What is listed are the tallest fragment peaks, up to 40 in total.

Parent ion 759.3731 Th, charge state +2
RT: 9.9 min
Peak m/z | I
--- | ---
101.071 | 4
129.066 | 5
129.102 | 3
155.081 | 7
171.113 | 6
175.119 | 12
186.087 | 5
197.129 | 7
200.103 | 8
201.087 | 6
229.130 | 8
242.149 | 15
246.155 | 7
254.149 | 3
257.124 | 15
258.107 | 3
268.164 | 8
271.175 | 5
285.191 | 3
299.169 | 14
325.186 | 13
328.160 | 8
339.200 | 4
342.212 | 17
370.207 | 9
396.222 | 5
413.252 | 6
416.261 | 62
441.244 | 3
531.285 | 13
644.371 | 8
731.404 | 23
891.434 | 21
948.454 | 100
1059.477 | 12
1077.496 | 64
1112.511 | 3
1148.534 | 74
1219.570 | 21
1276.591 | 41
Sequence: GALGAAEGC(+57.02)SLDGLAR
Probability: 0.99
Mods: carbamidomethylation on C9
Backbone bonds with an ion: 13 of 15
Identified fragments: 175.119 (y1); 246.155 (y2); 416.261 (y4); 531.285 (y5); 644.371 (y6); 731.404 (y7); 891.434 (y8); 948.454 (y9); 1077.496 (y10); 1148.534 (y11); 1219.570 (y12); 1276.591 (y13); 129.066 (b2); 242.149 (b3); 299.169 (b4); 370.207 (b5); 441.244 (b6); 229.130 (y2-NH3); 342.212 (y3-NH3); 1059.477 (y10-H2O); 101.071 (a2); 271.175 (a4); 413.252 (a6); 171.113 (internal LG); 200.103 (internal GAA); 201.087 (internal AE); 258.107 (internal AEG)

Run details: The protease used was trypsin. Instrument used: Orbitrap Fusion Lumos.